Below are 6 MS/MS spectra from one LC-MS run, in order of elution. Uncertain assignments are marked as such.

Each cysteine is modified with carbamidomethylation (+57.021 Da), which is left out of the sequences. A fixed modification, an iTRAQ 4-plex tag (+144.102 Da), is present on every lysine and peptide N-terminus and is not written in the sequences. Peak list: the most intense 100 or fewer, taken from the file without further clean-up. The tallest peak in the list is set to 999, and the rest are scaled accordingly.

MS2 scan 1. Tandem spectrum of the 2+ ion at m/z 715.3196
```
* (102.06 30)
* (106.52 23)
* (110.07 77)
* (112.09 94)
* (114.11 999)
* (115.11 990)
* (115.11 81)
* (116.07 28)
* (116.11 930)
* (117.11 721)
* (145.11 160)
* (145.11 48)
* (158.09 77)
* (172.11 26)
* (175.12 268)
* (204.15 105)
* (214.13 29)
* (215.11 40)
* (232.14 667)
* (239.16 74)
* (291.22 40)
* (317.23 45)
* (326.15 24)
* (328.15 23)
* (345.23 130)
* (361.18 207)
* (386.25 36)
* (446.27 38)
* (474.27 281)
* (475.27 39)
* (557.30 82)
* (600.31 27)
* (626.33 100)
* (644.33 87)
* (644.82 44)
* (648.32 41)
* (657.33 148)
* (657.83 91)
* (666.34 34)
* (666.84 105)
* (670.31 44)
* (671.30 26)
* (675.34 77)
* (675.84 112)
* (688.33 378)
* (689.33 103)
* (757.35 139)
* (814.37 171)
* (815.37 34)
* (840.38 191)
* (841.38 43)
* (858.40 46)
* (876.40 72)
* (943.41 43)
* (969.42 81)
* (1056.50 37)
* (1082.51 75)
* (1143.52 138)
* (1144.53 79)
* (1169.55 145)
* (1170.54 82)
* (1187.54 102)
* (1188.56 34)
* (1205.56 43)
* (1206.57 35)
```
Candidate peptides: no peptide assigned

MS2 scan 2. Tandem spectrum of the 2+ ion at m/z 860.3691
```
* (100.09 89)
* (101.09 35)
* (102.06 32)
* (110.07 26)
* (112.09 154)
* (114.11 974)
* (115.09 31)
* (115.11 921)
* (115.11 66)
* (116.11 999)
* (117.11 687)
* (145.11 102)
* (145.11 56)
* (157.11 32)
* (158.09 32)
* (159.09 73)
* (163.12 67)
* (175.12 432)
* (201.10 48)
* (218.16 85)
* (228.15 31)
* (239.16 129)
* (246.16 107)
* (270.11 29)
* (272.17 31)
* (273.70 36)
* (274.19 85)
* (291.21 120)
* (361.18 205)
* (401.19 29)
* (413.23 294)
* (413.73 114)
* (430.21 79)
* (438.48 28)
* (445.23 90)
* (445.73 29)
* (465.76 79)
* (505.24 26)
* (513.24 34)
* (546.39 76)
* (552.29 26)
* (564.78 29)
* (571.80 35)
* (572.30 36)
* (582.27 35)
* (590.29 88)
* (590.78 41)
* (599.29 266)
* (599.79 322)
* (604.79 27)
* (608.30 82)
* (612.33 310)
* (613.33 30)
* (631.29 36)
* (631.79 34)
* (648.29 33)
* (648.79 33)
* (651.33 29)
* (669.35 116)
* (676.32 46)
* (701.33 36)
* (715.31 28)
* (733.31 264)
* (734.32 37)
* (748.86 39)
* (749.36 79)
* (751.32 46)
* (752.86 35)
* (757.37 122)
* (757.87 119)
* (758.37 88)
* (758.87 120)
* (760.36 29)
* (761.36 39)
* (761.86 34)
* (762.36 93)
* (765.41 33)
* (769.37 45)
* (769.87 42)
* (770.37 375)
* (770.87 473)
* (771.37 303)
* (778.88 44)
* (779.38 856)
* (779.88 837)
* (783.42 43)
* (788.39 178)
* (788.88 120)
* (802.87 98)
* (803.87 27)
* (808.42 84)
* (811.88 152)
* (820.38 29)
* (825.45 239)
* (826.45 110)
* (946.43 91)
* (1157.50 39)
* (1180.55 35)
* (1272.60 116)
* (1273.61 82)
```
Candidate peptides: unassigned

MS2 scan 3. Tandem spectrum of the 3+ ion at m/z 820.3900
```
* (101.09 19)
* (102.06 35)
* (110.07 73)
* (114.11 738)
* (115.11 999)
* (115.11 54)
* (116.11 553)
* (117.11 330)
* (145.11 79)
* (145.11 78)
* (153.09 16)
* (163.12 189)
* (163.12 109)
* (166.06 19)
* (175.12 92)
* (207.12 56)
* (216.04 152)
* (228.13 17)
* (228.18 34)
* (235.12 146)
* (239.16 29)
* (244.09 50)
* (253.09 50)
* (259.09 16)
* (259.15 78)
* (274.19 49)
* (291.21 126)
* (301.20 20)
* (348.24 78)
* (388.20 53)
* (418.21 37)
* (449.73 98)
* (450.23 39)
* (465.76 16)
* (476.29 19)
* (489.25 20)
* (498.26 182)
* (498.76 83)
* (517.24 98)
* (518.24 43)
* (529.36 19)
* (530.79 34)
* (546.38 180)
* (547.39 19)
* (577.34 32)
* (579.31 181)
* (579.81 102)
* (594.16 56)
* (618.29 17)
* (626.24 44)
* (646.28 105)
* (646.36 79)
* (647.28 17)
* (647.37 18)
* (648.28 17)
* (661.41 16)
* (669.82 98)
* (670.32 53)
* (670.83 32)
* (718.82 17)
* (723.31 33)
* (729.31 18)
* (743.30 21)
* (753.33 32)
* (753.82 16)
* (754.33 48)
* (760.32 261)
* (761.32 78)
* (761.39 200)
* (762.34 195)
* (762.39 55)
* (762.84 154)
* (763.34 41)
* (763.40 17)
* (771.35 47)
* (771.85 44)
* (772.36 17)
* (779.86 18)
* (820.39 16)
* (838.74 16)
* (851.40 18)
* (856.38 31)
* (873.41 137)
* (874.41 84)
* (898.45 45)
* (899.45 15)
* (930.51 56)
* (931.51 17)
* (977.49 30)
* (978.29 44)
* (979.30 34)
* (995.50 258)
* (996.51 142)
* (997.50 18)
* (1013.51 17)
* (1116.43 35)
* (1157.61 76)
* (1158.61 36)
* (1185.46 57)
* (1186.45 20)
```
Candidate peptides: unassigned

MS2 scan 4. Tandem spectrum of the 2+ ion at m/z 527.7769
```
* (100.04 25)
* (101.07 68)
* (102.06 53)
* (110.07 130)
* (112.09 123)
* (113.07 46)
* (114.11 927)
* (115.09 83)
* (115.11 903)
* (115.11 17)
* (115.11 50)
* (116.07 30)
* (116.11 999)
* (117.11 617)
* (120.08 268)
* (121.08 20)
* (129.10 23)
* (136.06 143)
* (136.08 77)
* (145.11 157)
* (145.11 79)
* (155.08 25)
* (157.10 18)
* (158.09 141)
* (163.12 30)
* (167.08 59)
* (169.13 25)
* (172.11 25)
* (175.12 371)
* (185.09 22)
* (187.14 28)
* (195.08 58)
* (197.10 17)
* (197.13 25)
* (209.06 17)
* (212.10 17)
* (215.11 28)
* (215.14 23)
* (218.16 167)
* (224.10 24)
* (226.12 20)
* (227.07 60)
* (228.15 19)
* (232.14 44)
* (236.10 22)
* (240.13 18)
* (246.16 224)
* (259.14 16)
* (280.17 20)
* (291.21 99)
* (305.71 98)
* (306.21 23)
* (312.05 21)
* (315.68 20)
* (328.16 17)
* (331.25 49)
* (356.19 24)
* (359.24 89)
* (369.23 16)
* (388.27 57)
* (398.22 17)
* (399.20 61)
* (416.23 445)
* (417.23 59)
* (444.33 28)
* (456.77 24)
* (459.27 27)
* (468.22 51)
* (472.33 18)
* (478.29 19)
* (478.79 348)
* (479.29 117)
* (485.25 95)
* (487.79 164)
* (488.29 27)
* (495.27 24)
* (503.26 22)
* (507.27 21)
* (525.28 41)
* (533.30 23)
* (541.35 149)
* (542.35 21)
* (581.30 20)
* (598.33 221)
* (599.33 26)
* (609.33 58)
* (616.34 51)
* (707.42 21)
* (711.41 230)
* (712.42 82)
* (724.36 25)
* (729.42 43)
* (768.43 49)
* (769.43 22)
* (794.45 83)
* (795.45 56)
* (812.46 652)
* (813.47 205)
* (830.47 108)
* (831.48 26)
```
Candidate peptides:
#1 TLLS[Phospho]PSGR (85%)
Precursor mass error: +4.8 ppm
Species: Mus musculus
Assignments: immonium R-NH3 (112.09); reporter (114.11); reporter (115.11); reporter (115.11); reporter (115.11); reporter (116.11); reporter (117.11); whole tag (145.11); int(PS-CO) (157.10); y1-NH3 (158.09); int(PS-H2O) (167.08); y1 (175.12); int(PS) (185.09); y2-NH3 (215.11); a1 (218.16); y2 (232.14); b1 (246.16); a2 (331.25); b2 (359.24); y4-H2O (398.22); y4-NH3 (399.20); y4 (416.23); y4 isotope (417.23); a3 (444.33); b3 (472.33); precursor-H3PO4 2+ (478.79); precursor-H3PO4 2+ isotope (479.29); y5-H3PO4 (485.25); b4-H3PO4 (541.35); b4-H3PO4 isotope (542.35); y6-H3PO4 (598.33); y6-H3PO4 isotope (599.33); y7-H3PO4 (711.41); y7-H3PO4 isotope (712.42)

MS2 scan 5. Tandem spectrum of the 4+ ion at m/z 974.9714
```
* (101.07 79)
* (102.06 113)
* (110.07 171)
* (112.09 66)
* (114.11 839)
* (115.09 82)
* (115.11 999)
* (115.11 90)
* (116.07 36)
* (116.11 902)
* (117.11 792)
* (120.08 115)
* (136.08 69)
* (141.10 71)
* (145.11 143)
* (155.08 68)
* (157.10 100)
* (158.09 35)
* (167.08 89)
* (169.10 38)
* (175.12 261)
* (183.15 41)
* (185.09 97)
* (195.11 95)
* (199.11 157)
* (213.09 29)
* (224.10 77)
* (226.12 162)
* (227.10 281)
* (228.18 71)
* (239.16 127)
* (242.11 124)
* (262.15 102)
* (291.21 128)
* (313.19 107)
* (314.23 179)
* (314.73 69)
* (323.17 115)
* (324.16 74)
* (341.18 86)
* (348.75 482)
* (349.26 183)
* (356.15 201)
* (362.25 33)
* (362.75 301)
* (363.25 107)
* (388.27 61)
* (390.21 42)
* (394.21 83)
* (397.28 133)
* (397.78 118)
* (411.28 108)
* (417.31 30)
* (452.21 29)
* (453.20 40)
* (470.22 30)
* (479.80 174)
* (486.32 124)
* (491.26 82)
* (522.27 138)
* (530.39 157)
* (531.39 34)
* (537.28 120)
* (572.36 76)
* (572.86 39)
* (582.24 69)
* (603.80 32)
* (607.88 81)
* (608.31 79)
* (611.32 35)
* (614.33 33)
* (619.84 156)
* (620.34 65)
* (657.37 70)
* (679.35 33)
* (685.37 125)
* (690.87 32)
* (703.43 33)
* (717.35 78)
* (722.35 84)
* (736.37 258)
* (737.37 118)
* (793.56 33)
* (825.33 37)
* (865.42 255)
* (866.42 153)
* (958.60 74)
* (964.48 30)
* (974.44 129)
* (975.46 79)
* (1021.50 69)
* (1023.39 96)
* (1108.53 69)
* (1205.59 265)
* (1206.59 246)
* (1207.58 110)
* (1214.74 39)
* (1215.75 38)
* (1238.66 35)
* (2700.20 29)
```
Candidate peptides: unidentified

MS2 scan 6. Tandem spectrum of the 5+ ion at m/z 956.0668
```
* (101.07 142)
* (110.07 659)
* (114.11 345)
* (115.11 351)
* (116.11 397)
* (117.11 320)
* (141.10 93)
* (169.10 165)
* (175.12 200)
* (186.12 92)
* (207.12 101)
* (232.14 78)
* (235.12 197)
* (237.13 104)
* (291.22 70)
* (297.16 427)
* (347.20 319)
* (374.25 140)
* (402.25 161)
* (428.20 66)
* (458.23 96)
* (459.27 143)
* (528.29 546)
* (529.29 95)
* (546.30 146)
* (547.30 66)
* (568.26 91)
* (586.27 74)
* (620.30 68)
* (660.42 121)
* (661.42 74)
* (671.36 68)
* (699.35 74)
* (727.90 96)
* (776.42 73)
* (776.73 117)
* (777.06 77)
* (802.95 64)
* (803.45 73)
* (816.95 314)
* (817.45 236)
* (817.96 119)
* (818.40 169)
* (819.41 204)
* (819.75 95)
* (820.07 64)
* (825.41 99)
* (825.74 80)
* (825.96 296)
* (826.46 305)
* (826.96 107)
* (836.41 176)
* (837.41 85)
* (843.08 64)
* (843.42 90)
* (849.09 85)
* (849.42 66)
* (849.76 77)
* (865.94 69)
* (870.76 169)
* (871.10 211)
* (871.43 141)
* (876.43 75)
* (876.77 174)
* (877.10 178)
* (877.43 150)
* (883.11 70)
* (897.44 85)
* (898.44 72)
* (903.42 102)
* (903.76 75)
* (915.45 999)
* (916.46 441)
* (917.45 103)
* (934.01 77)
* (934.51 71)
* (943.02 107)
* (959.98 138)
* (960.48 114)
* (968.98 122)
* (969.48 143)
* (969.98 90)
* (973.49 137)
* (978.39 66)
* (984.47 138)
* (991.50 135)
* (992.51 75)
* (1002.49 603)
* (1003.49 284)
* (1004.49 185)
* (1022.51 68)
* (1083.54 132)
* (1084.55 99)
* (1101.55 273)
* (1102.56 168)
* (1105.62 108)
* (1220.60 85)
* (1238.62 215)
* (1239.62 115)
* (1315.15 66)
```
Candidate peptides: none found

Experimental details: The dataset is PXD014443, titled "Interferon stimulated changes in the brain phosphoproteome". Sample species: Mus musculus. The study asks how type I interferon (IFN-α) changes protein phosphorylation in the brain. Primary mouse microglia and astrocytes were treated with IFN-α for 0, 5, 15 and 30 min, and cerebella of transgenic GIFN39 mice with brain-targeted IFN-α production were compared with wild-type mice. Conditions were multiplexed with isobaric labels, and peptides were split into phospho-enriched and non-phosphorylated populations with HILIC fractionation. The sample: material: primary astrocytes; extract: singly phosphorylated peptides; fraction: 2. Cleaved with trypsin. Measured on Q Exactive.